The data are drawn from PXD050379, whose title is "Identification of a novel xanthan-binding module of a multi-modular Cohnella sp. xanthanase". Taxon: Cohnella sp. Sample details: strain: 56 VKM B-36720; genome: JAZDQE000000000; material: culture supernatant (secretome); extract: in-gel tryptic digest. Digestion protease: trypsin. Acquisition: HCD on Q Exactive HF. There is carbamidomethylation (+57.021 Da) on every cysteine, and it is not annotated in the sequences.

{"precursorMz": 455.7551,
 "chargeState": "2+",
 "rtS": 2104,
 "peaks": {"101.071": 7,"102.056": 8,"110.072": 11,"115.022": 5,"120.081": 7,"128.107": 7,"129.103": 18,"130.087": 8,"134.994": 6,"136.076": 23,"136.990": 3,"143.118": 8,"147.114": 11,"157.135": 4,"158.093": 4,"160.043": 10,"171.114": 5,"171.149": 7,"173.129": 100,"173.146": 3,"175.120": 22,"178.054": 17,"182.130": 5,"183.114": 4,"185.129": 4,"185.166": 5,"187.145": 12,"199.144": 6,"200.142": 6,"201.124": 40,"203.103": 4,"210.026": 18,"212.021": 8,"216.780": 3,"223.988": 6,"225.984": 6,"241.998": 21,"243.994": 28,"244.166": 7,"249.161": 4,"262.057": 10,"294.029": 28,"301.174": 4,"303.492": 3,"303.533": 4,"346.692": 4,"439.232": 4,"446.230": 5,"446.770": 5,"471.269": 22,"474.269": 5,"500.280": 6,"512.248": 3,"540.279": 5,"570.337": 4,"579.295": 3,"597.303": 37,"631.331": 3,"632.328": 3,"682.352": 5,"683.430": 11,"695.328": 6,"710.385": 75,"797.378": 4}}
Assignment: TVLGTTYR
Estimated confidence: high
PTMs: none | Molecular formula: C40H67N11O13 | Monoisotopic mass: 909.4920 Da | Bonds covered: 5 of 7 | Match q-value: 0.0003 | Precursor neutral mass: 909.496 Da | Order not fixed by the main ion series: T1-V2, T6-Y7
Annotated peaks:
a2: 173.129
y6: 710.385
b2: 201.124
y5: 597.303
immonium Y: 136.076
y1: 175.120
internal LG-28: 143.118
y4: 540.279
internal LG: 171.114
y3: 439.232
y1-17: 158.093
y6-18^2: 346.692
internal TT: 203.103
b2-18: 183.114
y5-18: 579.295